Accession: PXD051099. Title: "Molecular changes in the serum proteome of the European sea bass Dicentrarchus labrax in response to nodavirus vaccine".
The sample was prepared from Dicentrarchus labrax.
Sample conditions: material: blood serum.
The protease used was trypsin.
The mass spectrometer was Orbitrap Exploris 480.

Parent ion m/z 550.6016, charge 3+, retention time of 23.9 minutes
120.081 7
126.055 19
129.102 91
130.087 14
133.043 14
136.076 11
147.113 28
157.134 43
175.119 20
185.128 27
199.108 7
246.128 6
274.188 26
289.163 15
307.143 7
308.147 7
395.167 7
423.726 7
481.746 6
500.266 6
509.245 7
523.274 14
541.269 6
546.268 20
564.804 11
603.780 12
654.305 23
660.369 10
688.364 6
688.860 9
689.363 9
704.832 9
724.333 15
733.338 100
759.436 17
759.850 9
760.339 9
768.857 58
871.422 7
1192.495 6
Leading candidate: LAGTTDEC(+57.02)SGRVEVR - 0.99
Modifications: carbamidomethylation on C8
Molecular formula: C65H112N22O26S
Mass error: -0.6 ppm
Share of listed intensity explained: 54%
Cleavages seen: 9 of 14
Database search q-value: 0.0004
Order not fixed by the main ion series: C8-E13
Peak labels:
133.043  imm(C(cam))
157.134  a2
175.119  y1
185.128  b2
274.188  y2
481.746  y8^2+
546.268  y9^2+
603.780  y10^2+
654.305  y11^2+
704.832  y12^2+
724.333  y13-H2O^2+
733.338  y13^2+
759.850  y14-H2O^2+
760.339  y14-NH3^2+
768.857  y14^2+